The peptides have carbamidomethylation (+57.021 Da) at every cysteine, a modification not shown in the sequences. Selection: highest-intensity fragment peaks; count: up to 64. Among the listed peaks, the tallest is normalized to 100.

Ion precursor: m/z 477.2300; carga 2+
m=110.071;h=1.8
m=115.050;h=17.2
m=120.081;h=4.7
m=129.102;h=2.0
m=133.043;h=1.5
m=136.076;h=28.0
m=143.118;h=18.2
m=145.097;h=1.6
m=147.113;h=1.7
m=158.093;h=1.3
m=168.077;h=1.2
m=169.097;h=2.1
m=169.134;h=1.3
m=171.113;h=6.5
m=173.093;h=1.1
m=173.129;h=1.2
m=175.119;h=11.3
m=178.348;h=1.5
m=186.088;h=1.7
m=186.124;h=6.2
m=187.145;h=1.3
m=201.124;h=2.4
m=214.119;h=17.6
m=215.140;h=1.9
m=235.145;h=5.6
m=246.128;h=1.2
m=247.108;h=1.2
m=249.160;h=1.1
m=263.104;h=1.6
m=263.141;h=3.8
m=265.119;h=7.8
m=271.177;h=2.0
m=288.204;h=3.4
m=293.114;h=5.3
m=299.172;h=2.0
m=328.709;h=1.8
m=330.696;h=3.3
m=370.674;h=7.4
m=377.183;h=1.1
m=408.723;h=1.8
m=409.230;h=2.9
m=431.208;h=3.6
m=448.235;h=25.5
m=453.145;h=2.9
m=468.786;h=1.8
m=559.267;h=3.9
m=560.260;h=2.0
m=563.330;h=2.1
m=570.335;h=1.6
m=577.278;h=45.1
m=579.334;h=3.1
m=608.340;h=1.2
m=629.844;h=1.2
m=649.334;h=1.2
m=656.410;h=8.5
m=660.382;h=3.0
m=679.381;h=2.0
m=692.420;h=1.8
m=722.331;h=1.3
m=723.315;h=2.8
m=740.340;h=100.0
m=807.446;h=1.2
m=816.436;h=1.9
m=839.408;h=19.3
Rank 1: [Carbamyl]-AVYECLR
Chance of being right: 0.85
Mods: carbamylation on the N-terminus
Calculated mass: 952.4437 Da
Precursor mass error: +1.9 ppm
Bonds covered: 6 of 6
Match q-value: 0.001
Residues whose order the peaks leave open: none
Interpreted peaks: 175.12 y1 | 288.20 y2 | 448.24 y3 | 577.28 y4 | 740.34 y5 | 370.67 y5^2 | 839.41 y6 | 115.05 b1 | 214.12 b2 | 377.18 b3 | 158.09 y1-NH3 | 271.18 y2-NH3 | 431.21 y3-NH3 | 559.27 y4-H2O | 722.33 y5-H2O | 723.32 y5-NH3 | 186.12 a2 | 235.15 internal VY-CO | 263.14 internal VY | 265.12 internal YE-CO | 293.11 internal YE | 453.15 internal YEC | 133.04 imm C(cam) | 136.08 imm Y

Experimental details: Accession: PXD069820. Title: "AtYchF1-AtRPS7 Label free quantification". The sample derives from Arabidopsis thaliana. The sample: material: whole seedlings; time: 11 days old. The protein sample was treated with trypsin for digestion. The peptide ions were fragmented by HCD; the mass spectrometer was Orbitrap Fusion Lumos.